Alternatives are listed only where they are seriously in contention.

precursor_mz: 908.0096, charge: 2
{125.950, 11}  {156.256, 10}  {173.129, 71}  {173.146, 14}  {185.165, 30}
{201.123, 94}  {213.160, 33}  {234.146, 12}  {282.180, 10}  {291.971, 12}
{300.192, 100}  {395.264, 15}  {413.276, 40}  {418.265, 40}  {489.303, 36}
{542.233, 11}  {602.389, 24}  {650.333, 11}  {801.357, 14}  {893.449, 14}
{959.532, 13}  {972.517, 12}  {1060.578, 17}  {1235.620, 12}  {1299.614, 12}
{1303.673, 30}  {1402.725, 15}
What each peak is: 234.146 = y2 +SK, 418.265 = y3 +K(prop), 489.303 = y4 +A, 602.389 = y5 +L, 959.532 = y8 +EDI, 1060.578 = y9 +T, 1303.673 = y11 +DQ, 1402.725 = y12 +V, 201.123 = b2 +TV, 300.192 = b3 +V, 413.276 = b4 +L, 282.180 = b3-H2O, 395.264 = b4-H2O, 173.129 = a2, 185.165 = int VL-CO, 213.160 = int VL
Sequence: TVVLVDQTEDILAK(prop)SK (fairly confident, 90%)
Theoretical neutral mass: 1814.0037 Da | Mass error: +0.5 ppm | Intensity explained: 82% | Backbone bonds with an ion: 10 of 15 | Source protein: Hydroxyacyl-coenzyme A dehydrogenase, mitochondrial (Hadh, Q61425) | Position in protein: 52-67 | Protein's organism: Mus musculus | Termini: one end was not made by the enzyme | Residues the ladder does not order: T1-V2, D6-Q7, E9-I11, S15-K16

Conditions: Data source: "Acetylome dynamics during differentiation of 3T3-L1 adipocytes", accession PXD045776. Taxonomy: Mus musculus. The sample: strain: 3T3-L1; material: differentiating adipocyte cells; extract: acetyl-lysine peptide immunoaffinity enrichment. Cleavage enzyme: trypsin. Acquired on Q Exactive HF.